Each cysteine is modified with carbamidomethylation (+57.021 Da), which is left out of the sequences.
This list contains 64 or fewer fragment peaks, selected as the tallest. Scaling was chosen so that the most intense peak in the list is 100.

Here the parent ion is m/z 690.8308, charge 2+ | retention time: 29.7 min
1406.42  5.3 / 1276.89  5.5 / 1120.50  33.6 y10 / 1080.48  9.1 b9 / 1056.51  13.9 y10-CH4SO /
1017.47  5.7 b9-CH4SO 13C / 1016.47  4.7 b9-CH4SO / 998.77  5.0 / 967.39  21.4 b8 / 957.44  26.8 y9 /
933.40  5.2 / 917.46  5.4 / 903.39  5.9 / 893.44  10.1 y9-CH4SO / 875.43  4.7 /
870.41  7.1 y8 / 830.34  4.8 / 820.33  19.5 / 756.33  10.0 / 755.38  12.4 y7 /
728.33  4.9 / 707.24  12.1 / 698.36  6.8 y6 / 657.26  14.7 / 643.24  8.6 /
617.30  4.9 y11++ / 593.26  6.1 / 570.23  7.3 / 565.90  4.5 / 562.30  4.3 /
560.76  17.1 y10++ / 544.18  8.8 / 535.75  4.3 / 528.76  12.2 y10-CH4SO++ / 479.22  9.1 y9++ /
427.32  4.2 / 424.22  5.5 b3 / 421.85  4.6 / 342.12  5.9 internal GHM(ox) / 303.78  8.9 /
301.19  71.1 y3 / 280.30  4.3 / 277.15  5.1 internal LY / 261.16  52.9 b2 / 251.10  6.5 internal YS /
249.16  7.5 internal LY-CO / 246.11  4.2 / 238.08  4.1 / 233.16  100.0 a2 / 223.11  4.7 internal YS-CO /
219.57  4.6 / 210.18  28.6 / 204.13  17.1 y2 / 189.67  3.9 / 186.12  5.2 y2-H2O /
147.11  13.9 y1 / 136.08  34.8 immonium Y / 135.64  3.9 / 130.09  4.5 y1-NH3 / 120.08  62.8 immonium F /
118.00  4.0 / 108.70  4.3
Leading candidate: FLYSDGHM(ox)IPGK
Match confidence: 0.99
Modified residues: oxidation on M8; Formula: C63H93N15O18S; Monoisotopic mass: 1379.6544 Da; Precursor error: -5.3 ppm; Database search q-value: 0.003; Protein match: Natterin-4-like (LOC116306141, A0A6P8IY19); Protein positions: 132-143; Observed mass: 1379.647 Da; Order taken from the database: H7-M8

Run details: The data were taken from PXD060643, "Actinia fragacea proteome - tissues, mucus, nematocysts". Source species: Actinia fragacea. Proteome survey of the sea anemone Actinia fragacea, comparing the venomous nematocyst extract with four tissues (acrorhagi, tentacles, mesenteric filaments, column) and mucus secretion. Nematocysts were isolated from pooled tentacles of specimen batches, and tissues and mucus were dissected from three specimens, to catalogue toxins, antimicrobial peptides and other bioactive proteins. Protease for the digest: trypsin. Spectra were acquired by HCD fragmentation; the instrument was Q Exactive HF.